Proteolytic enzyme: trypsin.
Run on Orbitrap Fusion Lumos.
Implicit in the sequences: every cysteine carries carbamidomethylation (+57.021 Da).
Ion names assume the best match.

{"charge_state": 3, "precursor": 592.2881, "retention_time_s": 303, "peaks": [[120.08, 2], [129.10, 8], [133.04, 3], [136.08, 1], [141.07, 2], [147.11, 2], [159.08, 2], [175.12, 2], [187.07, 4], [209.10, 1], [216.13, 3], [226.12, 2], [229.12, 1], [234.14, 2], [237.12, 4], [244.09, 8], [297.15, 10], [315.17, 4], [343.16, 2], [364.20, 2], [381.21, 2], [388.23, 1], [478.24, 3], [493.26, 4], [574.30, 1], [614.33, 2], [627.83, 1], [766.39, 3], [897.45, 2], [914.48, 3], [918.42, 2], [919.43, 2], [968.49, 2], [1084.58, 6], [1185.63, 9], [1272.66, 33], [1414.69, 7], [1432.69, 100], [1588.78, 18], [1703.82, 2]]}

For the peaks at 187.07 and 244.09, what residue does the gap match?
The gap equals 57.02 and corresponds to glycine (G), which has a residue mass of 57.02.

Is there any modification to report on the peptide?
No, nothing to report.

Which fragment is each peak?
133.04 [imm C(cam)]; 159.08 [a2+]; 175.12 [y1+]; 187.07 [b2+]; 244.09 [b3+]; 315.17 [a4+]; 343.16 [b4+]; 388.23 [y3+]; 493.26 [y9++]; 614.33 [y5+]; 627.83 [y12-H2O++]; 766.39 [y14++]; 897.45 [y8-NH3+]; 914.48 [y8+]; 968.49 [y9-NH3+]; 1084.58 [y10+]; 1185.63 [y11+]; 1272.66 [y12+]; 1414.69 [y13-H2O+]; 1432.69 [y13+]; 1588.78 [y15+]; 1703.82 [y16+]

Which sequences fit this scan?
ADGVCSTVAGSRPENVR
Estimated confidence: 99%